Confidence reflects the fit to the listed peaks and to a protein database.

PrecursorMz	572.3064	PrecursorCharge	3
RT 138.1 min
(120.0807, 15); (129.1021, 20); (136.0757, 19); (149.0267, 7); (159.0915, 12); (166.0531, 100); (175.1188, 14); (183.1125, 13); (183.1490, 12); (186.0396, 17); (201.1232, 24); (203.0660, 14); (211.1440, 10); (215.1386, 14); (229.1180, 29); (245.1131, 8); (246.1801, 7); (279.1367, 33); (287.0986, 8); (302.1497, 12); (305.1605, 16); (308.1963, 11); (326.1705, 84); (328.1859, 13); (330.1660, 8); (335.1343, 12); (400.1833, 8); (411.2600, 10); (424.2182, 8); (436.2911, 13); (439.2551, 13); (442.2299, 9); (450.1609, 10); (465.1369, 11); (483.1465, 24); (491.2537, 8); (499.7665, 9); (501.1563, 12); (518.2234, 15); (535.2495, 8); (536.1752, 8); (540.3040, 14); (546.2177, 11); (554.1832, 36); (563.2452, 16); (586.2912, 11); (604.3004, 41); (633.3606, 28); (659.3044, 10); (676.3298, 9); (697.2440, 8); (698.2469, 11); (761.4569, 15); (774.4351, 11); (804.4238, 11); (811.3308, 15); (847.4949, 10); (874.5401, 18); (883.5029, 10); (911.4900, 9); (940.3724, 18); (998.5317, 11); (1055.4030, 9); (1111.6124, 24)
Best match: LDGNYLKPPIPLDLM(ox)
Match confidence: near certain, 99%
Other contenders: none
PTMs: oxidation on M15 | Calculated mass: 1713.9011 Da | Mass error: -2.2 ppm | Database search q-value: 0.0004 | Observed mass: 1713.897 Da | Peptide ends: one end was not made by the enzyme | Order not fixed by the main ion series: L1-D2, G3-N4, P11-D13
Ion assignments: 166.0531 [y1] | 326.1705 [internal PLD] | 604.3004 [y5] | 279.1367 [y2] | 229.1180 [b2] | 633.3606 [internal PPIPLD] | 1111.6124 [b10] | 201.1232 [a2] | 136.0757 [imm Y] | 563.2452 [b5] | 540.3040 [y5-CH4SO] | 215.1386 [y2-CH4SO] | 439.2551 [internal IPLD] | 436.2911 [internal LKPP] | 335.1343 [internal GNY] | 546.2177 [b5-NH3] | 308.1963 [internal PPI] | 586.2912 [y5-H2O] | 998.5317 [b9] | 804.4238 [b7] | 659.3044 [b6-NH3] | 847.4949 [y8-CH4SO] | 450.1609 [internal DGNY] | 676.3298 [b6] | 911.4900 [y8] | 499.7665 [b9²⁺] | 535.2495 [a5] | 400.1833 [b4] | 491.2537 [b9-NH3²⁺] | 287.0986 [internal DGN] | 330.1660 [y3-CH4SO]

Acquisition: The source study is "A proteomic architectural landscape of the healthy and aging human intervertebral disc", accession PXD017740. The material is from Homo sapiens. Spatial proteomics of human lumbar intervertebral discs from a young and an aged cadaver, sampling 11 locations (outer and inner annulus fibrosus, nucleus pulposus and transition zone) across three disc levels to build a reference proteome and describe age-related changes. Conditions of this sample: material: intervertebral disc; extract: 4M guanidine hydrochloride extract, tryptic peptides; fraction: high pH reversed-phase fraction 2. The protease here was trypsin. Instrument used: Orbitrap Fusion Lumos. Fragmentation used: HCD.